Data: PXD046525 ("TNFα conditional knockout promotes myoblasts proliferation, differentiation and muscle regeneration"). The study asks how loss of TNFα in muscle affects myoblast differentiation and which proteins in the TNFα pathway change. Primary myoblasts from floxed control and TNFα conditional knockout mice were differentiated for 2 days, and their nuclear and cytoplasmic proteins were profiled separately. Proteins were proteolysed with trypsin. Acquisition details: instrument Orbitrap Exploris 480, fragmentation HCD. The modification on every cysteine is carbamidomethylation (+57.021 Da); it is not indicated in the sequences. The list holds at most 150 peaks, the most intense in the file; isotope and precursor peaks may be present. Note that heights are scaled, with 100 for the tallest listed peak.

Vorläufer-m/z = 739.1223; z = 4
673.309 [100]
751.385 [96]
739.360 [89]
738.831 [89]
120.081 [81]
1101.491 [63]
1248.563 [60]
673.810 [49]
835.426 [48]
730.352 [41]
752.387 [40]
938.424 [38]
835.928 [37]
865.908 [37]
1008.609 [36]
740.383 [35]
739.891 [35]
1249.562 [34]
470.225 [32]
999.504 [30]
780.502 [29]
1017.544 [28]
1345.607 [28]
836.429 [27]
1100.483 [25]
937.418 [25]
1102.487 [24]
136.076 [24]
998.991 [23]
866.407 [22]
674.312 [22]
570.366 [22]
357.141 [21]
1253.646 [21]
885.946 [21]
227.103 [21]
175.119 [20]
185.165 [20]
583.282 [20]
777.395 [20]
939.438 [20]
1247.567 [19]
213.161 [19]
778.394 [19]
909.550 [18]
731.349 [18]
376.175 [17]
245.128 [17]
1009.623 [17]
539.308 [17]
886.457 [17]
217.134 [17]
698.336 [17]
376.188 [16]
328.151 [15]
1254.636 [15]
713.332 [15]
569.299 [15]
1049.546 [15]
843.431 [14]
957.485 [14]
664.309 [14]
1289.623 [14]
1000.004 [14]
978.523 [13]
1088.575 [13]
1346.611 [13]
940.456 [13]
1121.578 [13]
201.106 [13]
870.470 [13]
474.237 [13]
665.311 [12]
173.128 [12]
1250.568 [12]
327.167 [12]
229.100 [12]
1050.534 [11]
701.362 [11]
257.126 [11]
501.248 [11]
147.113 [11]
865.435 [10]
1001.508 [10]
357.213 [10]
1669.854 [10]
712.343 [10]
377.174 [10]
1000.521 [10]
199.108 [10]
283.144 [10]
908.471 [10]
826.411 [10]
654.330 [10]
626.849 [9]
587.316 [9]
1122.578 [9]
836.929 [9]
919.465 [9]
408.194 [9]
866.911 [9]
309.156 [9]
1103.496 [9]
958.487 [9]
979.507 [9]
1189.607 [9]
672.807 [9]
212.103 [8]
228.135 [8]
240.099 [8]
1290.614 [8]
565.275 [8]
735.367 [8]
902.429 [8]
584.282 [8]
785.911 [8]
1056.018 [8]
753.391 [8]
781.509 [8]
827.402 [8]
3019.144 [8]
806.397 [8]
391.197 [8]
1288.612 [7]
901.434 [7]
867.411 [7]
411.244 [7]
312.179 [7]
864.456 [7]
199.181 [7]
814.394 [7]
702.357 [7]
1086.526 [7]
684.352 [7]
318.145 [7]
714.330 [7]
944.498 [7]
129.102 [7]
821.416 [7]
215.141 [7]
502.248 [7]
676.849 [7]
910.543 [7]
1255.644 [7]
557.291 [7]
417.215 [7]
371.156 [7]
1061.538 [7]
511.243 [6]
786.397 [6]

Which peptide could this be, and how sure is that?
QQPTQFINPETPGYVGFANLPN[Deamidated]QVHR, probability 99%

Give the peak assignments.
120.08 (imm F) | 136.08 (imm Y) | 175.12 (y1) | 240.10 (b2-NH3) | 257.13 (b2) | 309.16 (QPT-H2O internal) | 312.18 (y2) | 318.15 (PGY internal) | 327.17 (QPT internal) | 328.15 (PET internal) | 411.24 (y3) | 417.22 (PGYV internal) | 474.24 (PTQF internal) | 539.31 (y4) | 557.29 (y15+++) | 565.28 (b5-H2O) | 583.28 (b5) | 584.28 (b5 isotope) | 587.32 (PTQFI internal) | 654.33 (y5) | 676.85 (y12++) | 701.36 (PTQFIN internal) | 702.36 (a6) | 712.34 (b6-H2O) | 713.33 (b6-NH3) | 714.33 (b6-NH3 isotope) | 730.35 (b6) | 731.35 (b6 isotope) | 751.39 (y6) | 752.39 (y6 isotope) | 753.39 (y6 2nd isotope) | 826.41 (b7-NH3) | 835.43 (y15++) | 835.93 (y15++ isotope) | 836.43 (y15++ 2nd isotope) | 836.93 (y15++ 3rd isotope) | 843.43 (b7) | 864.46 (y7) | 885.95 (y16++) | 940.46 (b8-NH3) | 957.49 (b8) | 958.49 (b8 isotope) | 978.52 (y8) | 998.99 (y18++) | 1049.55 (y9) | 1056.02 (y19++) | 1253.65 (y11) | 1669.85 (y15)

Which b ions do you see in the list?
b2, b5, b6, b7 and b8.